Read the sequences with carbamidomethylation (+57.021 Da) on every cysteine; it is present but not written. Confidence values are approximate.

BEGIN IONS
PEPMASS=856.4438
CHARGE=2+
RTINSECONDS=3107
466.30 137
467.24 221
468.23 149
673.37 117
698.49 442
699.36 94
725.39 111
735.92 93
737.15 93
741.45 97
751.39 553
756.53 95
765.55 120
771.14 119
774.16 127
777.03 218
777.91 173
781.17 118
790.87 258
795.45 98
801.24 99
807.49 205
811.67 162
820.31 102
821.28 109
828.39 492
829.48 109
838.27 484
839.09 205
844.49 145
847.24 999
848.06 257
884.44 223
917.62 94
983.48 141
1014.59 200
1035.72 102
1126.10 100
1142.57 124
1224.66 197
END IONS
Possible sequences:
1) VAAVTGAGAGEPSRPVCL - good, 90%
Modified residues: only the fixed ones
Formula: C72H122N22O24S
Mass error: +0.4 ppm
Bonds covered: 5 of 17
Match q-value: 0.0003
Protein match: Roundabout homolog 4 (ROBO4, Q8WZ75)
Location: 420-437
Taxon: Homo sapiens
Observed mass: 1710.873 Da
Peptide ends: one end was not made by the enzyme
Ion assignments:
698.49  b(9)+
699.36  b(9)+ 13C
735.92  y(15)++
828.39  y(7)+
829.48  y(7)+ 13C
847.24  parent-H2O++
884.44  b(11)+
1014.59  y(9)+
1142.57  y(11)+
1224.66  b(14)+

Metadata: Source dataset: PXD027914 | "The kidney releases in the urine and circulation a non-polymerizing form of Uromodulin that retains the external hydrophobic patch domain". Taxonomy: Homo sapiens. Conditions of this sample: method: Orbitrap Fusion Lumos, chymotrypsin digest, CID. For digestion, chymotrypsin was used. The technique used to fragment the peptides was CID. Low-resolution MS/MS; allow 0.5 m/z on fragment masses.